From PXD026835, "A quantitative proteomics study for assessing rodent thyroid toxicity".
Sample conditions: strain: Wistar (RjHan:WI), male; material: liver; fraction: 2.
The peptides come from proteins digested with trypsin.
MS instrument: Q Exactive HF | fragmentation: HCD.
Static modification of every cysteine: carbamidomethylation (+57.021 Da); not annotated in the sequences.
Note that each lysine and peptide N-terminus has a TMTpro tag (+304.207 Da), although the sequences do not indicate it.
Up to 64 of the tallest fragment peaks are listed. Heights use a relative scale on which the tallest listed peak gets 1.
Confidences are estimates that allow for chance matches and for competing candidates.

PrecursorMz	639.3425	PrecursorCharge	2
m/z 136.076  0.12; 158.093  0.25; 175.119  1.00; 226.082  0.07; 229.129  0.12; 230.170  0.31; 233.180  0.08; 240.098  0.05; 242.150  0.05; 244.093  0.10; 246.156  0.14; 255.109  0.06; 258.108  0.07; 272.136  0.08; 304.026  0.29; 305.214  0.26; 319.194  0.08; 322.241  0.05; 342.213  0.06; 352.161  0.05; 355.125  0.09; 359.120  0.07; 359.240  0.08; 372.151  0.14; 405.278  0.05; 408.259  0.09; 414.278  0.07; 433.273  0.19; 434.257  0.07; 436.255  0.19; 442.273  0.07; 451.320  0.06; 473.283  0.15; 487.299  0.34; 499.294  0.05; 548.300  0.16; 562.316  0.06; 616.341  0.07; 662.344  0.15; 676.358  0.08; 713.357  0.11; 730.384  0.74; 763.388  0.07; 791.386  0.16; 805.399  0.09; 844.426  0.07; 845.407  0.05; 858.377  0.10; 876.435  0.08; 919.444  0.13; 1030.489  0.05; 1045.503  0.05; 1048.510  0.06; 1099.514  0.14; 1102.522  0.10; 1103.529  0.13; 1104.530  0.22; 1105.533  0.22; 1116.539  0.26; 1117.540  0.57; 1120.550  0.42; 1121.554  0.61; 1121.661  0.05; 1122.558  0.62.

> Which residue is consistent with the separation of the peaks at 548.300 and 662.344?
Gap: 114.044 | Match: asparagine (N) | Residue mass: 114.043

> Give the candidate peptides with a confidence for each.
QDNEQLAR (confidence 99%)

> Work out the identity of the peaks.
175.12: y1
246.16: y2
359.24: y3
487.30: y4
616.34: y5
730.38: y6
845.41: y7
433.27: b1
548.30: b2
662.34: b3
791.39: b4
919.44: b5
158.09: y1-NH3
229.13: y2-NH3
342.21: y3-NH3
713.36: y6-NH3
405.28: a1
763.39: a4
359.12: int(DNE)
372.15: int(NEQ)
305.21: whole tag

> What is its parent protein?
Brefeldin A-inhibited guanine nucleotide-exchange protein 1 (Arfgef1, D4A631), residues 1488 to 1495; it is shared, with other genes numbering 2.

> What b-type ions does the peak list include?
b1, b2, b3, b4 and b5.

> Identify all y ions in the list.
y1, y2, y3, y4, y5, y6 and y7.

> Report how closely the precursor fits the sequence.
m/z (calc) = 639.3421; error = +0.6 ppm.